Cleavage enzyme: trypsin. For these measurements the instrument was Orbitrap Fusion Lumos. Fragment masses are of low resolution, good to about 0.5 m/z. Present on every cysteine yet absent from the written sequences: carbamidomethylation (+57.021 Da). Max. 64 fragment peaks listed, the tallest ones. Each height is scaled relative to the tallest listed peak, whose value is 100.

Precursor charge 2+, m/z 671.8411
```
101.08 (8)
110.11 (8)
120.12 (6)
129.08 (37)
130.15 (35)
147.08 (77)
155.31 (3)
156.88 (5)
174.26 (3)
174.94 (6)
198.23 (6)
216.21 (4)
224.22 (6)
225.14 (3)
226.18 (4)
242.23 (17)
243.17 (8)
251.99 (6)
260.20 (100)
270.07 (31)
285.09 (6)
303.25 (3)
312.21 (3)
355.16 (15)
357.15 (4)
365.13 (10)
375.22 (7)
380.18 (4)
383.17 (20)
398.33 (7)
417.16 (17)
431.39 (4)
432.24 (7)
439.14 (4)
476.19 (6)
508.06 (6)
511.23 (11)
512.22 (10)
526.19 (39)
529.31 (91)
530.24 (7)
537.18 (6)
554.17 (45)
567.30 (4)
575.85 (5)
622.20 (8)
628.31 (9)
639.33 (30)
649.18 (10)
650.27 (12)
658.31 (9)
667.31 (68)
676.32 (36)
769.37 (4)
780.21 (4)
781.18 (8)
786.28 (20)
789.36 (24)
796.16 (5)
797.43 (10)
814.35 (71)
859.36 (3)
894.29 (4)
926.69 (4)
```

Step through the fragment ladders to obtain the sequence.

Converting the precursor at m/z 671.8411 (2+) to neutral mass gives 1341.668 Da.

y ladder from the C-terminus, baseline water + proton = 19.018:
y2 260.20: +241.18 = a gap consistent with K/Q + L/I
y3 375.22: +115.02 = D
y4 432.24: +57.02 = G
y5 529.31: +97.07 = P
y6 676.32: +147.01 = F
y7 789.36: +113.04 = L/I
From the final y ion to the whole peptide (MH+): 553.31 = a gap of unknown composition

b series, read from the N-terminus, beginning at a proton (1.007):
b2 174.94: +173.93 = a gap consistent with S + S
b3 303.25: +128.31 = K/Q
b4 417.16: +113.91 = N
b5 554.17: +137.01 = H
b6 667.31: +113.14 = L/I
b7 814.35: +147.04 = F

These singly charged ions give only part of the sequence: <gap 173.93>(K/Q)NHLFPGD<gap 241.18>. L is written for L/I.

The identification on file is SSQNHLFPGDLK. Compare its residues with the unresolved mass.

The gap of 173.93 is SS, calculated 174.064.
The gap of 241.18 is LK, calculated 241.179.
Peptide mass: 1341.668 Da (calculated).

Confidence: 0.99
Marked peaks: 110.11 -> immonium H | 120.12 -> immonium F | 129.08 -> y1-H2O+ | 147.08 -> y1+ or a2+ | 174.94 -> b2+ | 242.23 -> y2-H2O+ | 260.20 -> y2+ | 285.09 -> b3-H2O+ | 303.25 -> b3+ | 357.15 -> y3-H2O+ | 375.22 -> y3+ | 417.16 -> b4+ | 432.24 -> y4+ | 511.23 -> y5-H2O+ | 526.19 -> a5+ | 529.31 -> y5+ | 530.24 -> y5+ iso1 | 537.18 -> b5-NH3+ | 554.17 -> b5+ | 628.31 -> y11++ | 649.18 -> b6-H2O+ | 650.27 -> b6-NH3+ | 658.31 -> y6-H2O+ | 667.31 -> b6+ | 676.32 -> y6+ | 789.36 -> y7+ | 797.43 -> b7-NH3+ | 814.35 -> b7+ | 894.29 -> b8-NH3+